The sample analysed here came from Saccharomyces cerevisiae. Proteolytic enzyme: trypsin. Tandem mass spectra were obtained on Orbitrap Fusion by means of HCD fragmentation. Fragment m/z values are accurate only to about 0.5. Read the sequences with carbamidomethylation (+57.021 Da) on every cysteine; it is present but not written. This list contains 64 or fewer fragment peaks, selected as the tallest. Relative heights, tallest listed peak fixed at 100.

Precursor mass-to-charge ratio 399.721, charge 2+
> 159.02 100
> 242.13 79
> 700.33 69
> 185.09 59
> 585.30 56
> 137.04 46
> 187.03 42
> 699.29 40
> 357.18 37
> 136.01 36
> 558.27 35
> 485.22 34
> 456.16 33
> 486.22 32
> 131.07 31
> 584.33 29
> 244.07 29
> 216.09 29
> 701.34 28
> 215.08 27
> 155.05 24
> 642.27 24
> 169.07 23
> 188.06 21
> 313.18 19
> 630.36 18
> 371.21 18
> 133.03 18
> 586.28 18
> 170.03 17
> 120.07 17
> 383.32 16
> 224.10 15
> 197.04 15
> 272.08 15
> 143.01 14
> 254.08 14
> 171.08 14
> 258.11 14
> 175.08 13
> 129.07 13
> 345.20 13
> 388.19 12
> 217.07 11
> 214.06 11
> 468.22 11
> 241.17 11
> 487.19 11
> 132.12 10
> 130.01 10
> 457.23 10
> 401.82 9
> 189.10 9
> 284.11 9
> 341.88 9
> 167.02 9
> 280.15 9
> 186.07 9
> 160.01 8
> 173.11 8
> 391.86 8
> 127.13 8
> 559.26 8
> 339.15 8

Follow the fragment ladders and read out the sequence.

The precursor, m/z 399.721 with charge state 2+, has neutral mass 797.427 Da.

From the C-terminus, the y series, with water plus one proton (19.018) as its origin:
y? 185.09: +166.07 = unidentified residues
y? 272.08: +86.99 = S
y? 371.21: +99.13 = V
y? 485.22: +114.01 = N
y? 584.33: +99.11 = V
y? 699.29: +114.96 = D
Going from the last y ion to the whole peptide (MH+): 99.14 = V

So far the sequence reads VDVNVS(166.07 Da), with masses in place of the unread parts.

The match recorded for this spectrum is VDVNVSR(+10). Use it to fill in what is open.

R(+10) accounts for the 166.07 gap (calc. 166.109).
The whole peptide comes to 797.427 Da, against 797.427 measured.

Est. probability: 99%
Assignments: y1 at 185.09 | a2 at 187.03 | b2-H2O at 197.04 | b2 at 215.08 | y2-H2O at 254.08 | y2 at 272.08 | y3 at 371.21 | y4-NH3 at 468.22 | y4 at 485.22 | y5 at 584.33 | y6 at 699.29